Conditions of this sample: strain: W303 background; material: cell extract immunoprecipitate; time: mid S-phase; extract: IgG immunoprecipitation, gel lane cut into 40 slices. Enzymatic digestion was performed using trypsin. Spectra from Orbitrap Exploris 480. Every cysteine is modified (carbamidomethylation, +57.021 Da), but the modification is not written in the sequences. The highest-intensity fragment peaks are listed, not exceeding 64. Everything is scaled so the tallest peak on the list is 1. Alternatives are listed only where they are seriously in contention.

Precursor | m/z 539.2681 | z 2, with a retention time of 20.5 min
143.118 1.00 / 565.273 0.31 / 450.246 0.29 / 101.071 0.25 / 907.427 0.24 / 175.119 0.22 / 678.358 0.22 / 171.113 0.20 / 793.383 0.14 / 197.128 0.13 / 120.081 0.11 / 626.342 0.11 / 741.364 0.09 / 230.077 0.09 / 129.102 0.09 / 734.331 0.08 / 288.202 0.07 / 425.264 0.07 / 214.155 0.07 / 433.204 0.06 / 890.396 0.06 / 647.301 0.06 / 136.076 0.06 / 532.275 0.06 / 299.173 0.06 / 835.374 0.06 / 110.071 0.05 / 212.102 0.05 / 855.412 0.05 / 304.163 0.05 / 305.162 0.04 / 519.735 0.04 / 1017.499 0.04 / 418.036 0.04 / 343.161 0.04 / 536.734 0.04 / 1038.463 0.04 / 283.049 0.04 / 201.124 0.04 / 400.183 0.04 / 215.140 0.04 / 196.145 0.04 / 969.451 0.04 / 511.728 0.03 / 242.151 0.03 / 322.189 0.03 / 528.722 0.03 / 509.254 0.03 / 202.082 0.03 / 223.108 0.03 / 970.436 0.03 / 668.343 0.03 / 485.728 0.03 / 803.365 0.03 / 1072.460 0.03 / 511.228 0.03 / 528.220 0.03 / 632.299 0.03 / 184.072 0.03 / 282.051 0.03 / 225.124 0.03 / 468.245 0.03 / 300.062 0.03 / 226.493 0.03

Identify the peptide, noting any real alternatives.
- GLNDLDGAFR	very high, 99%

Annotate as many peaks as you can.
175.119 is y_1 | 322.189 is y_2 | 450.246 is y_4 | 565.273 is y_5 | 678.358 is y_6 | 793.383 is y_7 | 907.427 is y_8 | 171.113 is b_2 | 400.183 is b_4 | 305.162 is y_2-NH3 | 890.396 is y_8-NH3 | 143.118 is a_2 | 202.082 is int. ND-CO | 230.077 is int. ND | 343.161 is int. LND | 120.081 is imm F
Further peaks fit a co-eluting peptide: KFASFSLTSDVEER/3 at m/z 539.27, with 304.163 is y_2 | 433.204 is y_3 | 532.275 is y_4 | 647.301 is y_5 | 668.343 is b_6 | 734.331 is y_6 | 835.374 is y_7